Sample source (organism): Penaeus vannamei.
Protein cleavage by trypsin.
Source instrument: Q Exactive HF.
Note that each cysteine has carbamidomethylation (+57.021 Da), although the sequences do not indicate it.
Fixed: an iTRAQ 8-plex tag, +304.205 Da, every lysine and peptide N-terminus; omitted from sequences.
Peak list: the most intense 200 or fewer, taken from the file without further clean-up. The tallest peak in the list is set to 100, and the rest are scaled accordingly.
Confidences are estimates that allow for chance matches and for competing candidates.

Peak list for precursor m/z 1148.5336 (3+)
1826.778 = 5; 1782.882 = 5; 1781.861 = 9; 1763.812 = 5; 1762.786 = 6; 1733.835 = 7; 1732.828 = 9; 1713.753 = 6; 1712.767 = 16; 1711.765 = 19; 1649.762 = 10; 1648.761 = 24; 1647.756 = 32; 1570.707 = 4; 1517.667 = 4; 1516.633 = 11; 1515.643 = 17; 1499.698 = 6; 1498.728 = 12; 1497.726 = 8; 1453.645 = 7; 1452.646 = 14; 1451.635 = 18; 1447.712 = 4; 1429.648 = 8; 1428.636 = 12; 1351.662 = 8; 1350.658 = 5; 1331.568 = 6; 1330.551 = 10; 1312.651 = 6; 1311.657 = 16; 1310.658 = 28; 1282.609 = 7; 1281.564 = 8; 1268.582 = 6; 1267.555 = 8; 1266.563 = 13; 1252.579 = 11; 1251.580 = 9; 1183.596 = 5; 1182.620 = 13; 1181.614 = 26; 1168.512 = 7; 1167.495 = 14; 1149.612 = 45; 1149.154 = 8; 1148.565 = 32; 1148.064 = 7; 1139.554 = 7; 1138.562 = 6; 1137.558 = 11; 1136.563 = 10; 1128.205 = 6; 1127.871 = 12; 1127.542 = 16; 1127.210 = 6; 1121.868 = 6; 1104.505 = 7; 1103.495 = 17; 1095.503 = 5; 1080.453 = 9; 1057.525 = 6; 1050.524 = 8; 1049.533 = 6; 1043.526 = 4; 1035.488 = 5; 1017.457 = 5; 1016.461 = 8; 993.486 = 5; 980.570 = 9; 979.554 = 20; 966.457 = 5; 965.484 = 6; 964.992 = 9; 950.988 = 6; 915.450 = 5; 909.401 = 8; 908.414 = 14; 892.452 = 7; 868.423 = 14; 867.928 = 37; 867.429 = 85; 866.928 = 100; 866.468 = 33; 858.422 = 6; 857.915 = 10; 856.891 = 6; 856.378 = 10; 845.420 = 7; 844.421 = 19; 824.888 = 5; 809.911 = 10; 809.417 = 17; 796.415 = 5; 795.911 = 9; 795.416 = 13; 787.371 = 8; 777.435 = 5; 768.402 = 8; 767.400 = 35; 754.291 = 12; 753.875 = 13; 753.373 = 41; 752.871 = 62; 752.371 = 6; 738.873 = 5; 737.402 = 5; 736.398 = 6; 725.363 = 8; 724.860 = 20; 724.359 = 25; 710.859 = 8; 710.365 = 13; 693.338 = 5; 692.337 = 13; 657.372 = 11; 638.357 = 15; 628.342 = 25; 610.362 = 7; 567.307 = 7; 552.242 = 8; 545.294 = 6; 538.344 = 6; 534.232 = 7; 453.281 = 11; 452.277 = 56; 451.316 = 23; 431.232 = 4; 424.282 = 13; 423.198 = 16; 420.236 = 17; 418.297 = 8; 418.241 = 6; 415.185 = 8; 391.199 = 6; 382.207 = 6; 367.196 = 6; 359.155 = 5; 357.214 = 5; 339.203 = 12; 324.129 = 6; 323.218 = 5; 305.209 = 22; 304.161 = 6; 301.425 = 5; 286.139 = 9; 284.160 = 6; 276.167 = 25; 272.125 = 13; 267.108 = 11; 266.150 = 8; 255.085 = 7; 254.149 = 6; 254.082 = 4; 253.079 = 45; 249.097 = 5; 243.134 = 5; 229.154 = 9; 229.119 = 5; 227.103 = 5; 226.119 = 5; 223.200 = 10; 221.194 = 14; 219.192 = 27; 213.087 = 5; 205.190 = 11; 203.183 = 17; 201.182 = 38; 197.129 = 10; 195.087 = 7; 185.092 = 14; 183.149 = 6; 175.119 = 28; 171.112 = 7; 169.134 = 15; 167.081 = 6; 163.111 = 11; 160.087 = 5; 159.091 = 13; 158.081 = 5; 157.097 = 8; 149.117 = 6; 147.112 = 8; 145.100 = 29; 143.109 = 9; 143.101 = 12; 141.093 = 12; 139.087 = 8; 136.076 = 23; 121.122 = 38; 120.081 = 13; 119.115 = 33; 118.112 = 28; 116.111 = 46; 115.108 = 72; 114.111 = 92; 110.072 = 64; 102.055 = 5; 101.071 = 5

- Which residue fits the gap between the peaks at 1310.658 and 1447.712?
  A difference of 137.054 is observed; it matches histidine (H), residue mass 137.059.

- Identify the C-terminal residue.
  Residue: arginine (R).

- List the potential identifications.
  FWEVISDEHGIDPVGQYSGDTDM(+15.99)QLER
Reliability: firm, 99%

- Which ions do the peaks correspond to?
  b12(2+): 866.928
tag reporter: 114.111
b12(2+) isotope: 867.429
tag reporter: 115.108
imm H: 110.072
b10(2+): 752.871
b1: 452.277
tag reporter: 116.111
b10(2+) isotope: 753.373
tag reporter: 121.122
b12(2+) 2nd isotope: 867.928
b3: 767.400
tag reporter: 119.115
b4: 866.468
y15-CH4SO: 1647.756
tag reporter: 118.112
b8: 1310.658
y1: 175.119
b7: 1181.614
y5-CH4SO: 628.342
b9(2+): 724.359
y15-CH4SO isotope: 1648.761
imm Y: 136.076
b9(2+) isotope: 724.860
b5: 979.554
y15: 1711.765
y13-CH4SO: 1451.635
y10-CH4SO: 1103.495
b11(2+): 809.417
y13: 1515.643
y15 isotope: 1712.767
prec-CH4SO(3+) isotope: 1127.542
internal HGID: 423.198
b8 isotope: 1311.657
internal PV-CO: 169.134
b2: 638.357
y10: 1167.495
internal DP-CO: 185.092
y13-CH4SO isotope: 1452.646
y7: 908.414
b12(2+) 3rd isotope: 868.423
b10(2+) 2nd isotope: 753.875
imm W: 159.091
a1: 424.282
y5: 692.337
b7 isotope: 1182.620
y11-CH4SO: 1266.563
prec-CH4SO(3+) 2nd isotope: 1127.871
internal EH: 267.108
b1 isotope: 453.281
y15-CH4SO 2nd isotope: 1649.762
internal PV: 197.129
y11: 1330.551
b11(2+) isotope: 809.911
b12-H2O(2+): 857.915
y15(2+): 856.378
b14(2+): 964.992
y9: 1080.453
internal GID: 286.139
b12: 1732.828
b3 isotope: 768.402
y9-CH4SO: 1016.461
internal VG: 157.097
b9(2+) 2nd isotope: 725.363
y10-CH4SO isotope: 1104.505
internal GI: 171.112
b12 isotope: 1733.835
internal HG: 195.087
y13-CH4SO 2nd isotope: 1453.645
a2: 610.362
b16(2+): 1057.525
y4: 545.294
b8 2nd isotope: 1312.651
y2: 304.161
prec-CH4SO(3+) 3rd isotope: 1128.205
y16-CH4SO: 1762.786
internal PVGQ: 382.207
internal PVG: 254.149
internal EHG: 324.129
b12-H2O(2+) isotope: 858.422
prec-CH4SO(3+): 1127.210
b20(2+): 1268.582
y9-CH4SO isotope: 1017.457
b13(2+): 915.450
internal DP: 213.087
b15(2+): 993.486
internal EH-H2O: 249.097
y5 isotope: 693.338
imm Q: 101.071
y16: 1826.778
internal LE: 243.134
imm E: 102.055
internal EV: 229.119
b25(2+): 1570.707
b9: 1447.712

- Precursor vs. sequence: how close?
  Taking 1148.5383 as the calculated m/z, the error equals -4.1 ppm.

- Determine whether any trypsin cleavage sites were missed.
  There are none.

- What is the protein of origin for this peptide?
  Tubulin beta chain (tub, A0A3S5HJG4), residues 20 to 46 (not unique: other genes encoding it, 1).

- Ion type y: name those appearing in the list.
  y1, y2, y4, y5, y7, y9, y10, y11, y13, y15 and y16.